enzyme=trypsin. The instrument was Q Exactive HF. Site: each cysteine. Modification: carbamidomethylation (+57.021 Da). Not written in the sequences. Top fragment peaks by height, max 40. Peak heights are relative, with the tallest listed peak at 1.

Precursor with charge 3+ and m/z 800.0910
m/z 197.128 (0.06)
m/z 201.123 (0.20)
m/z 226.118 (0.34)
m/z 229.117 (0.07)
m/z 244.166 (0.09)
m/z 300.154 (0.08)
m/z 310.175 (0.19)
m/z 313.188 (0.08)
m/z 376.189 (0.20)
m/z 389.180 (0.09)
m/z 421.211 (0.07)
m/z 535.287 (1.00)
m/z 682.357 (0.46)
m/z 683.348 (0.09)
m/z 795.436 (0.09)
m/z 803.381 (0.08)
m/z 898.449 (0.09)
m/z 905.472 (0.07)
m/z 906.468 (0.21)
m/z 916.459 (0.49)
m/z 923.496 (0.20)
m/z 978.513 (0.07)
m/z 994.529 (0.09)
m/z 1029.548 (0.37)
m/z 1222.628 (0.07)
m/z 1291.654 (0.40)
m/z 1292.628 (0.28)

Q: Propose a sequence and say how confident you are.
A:
1) KEEITDSLLFDLAQIFPQYK: 99%

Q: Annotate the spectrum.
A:
310.18	y2
535.29	y4
682.36	y5
795.44	y6
923.50	y7
994.53	y8
1222.63	y10
803.38	b7
916.46	b8
1029.55	b9
1291.65	b11
421.21	y3-NH3
906.47	y7-NH3
898.45	b8-H2O
201.12	internal-SL
226.12	internal-PQ
229.12	internal-DL
300.15	internal-DLA
313.19	internal-LAQ
389.18	internal-PQY

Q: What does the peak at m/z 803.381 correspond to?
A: The peak at m/z 803.381 is b7: the first 7 residues (KEEITDS), charge 1+.

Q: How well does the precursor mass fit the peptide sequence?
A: The calculated m/z equals 800.0895; accordingly, the error equals +1.8 ppm.

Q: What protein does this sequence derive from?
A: Cystathionine beta-lyase (IGS65_001295, A0AAX1K315), residues 114 to 133.